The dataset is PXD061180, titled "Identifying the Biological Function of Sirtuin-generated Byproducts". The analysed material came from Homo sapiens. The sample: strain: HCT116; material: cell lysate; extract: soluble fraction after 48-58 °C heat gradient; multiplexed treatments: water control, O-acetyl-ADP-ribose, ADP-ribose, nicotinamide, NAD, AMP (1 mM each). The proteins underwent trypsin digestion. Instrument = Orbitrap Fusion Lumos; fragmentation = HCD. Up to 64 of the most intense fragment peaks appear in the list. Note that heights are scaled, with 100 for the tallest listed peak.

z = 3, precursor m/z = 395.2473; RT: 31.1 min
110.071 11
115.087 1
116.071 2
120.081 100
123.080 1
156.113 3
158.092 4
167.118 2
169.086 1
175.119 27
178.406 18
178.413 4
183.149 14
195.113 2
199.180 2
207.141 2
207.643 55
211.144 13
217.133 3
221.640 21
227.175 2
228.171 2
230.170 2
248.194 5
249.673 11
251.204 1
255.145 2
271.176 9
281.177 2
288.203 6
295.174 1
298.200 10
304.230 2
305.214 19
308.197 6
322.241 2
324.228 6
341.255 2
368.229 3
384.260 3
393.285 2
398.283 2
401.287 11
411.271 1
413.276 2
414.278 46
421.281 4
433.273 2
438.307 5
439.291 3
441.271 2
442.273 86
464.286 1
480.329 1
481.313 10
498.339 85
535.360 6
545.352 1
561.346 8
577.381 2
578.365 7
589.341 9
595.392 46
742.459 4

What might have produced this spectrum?
[TMTpro]-HFPPLLR
Posterior probability: 0.99

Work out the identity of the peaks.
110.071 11 immonium H
115.087 1 none
116.071 2 none
120.081 100 immonium F
123.080 1 none
156.113 3 none
158.092 4 y1-NH3
167.118 2 PP-CO internal
169.086 1 none
175.119 27 y1
178.406 18 none
178.413 4 none
183.149 14 PL-CO internal
195.113 2 PP internal
199.180 2 LL-CO internal
207.141 2 none
207.643 55 none
211.144 13 PL internal
217.133 3 none
221.640 21 b1^2+
227.175 2 LL internal
228.171 2 none
230.170 2 none
248.194 5 none
249.673 11 y4^2+
251.204 1 none
255.145 2 none
271.176 9 y2-NH3
281.177 2 none
288.203 6 y2
295.174 1 b2^2+
298.200 10 y5^2+
304.230 2 none
305.214 19 tag ion
308.197 6 PPL internal
322.241 2 none
324.228 6 PLL internal
341.255 2 none
368.229 3 none
384.260 3 y3-NH3
393.285 2 none
398.283 2 none
401.287 11 y3
411.271 1 none
413.276 2 none
414.278 46 a1
421.281 4 PPLL internal
433.273 2 none
438.307 5 none
439.291 3 none
441.271 2 none
442.273 86 b1
464.286 1 none
480.329 1 y4-H2O
481.313 10 y4-NH3
498.339 85 y4
535.360 6 none
545.352 1 none
561.346 8 a2
577.381 2 none
578.365 7 y5-NH3
589.341 9 b2
595.392 46 y5
742.459 4 y6